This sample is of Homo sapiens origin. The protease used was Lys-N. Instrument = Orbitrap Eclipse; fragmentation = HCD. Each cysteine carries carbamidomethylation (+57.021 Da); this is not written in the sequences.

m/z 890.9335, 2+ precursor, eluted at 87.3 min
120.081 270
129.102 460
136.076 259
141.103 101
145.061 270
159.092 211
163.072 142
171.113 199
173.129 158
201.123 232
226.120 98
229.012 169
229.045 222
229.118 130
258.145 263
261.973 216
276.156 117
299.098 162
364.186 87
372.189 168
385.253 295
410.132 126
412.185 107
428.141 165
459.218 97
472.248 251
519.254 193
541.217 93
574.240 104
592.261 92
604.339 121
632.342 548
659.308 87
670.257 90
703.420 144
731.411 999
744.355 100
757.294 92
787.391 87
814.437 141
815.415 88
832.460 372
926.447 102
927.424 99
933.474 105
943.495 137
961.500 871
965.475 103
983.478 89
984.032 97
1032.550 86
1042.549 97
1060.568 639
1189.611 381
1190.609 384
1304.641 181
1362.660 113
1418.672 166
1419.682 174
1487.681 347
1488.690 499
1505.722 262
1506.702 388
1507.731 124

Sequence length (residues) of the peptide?
Length: 18 residues.

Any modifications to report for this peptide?
Yes, the peptide has deamidation on N12.

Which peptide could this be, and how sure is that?
KGADFLVTEVEN[Deamidated]GGSLGS (99%)

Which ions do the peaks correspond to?
120.081 [immonium F], 145.061 [y2-H2O], 163.072 [y2], 171.113 [LG internal], 173.129 [VT-CO internal], 201.123 [VT internal], 229.118 [EV internal], 258.145 [y3-H2O], 276.156 [y3], 372.189 [b4], 459.218 [y6-H2O], 472.248 [b9-H2O 2+], 519.254 [b5], 592.261 [y7], 632.342 [b6], 703.420 [a7], 731.411 [b7], 744.355 [b15-H2O 2+], 832.460 [b8], 943.495 [b9-H2O], 961.500 [b9], 1060.568 [b10], 1189.611 [b11], 1190.609 [b11 13C], 1304.641 [b12], 1418.672 [b14], 1419.682 [b14 13C], 1488.690 [b15-NH3], 1505.722 [b15], 1506.702 [y15-H2O]

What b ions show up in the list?
b4, b5, b6, b7, b8, b9, b10, b11, b12, b14 and b15.

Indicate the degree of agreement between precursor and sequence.
Calculated m/z 890.9336 implies an error of -0.1 ppm.

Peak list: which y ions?
y2, y3 and y7.

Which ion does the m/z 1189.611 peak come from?
m/z 1189.611: b11, the first 11 residues (KGADFLVTEVE), charge 1+.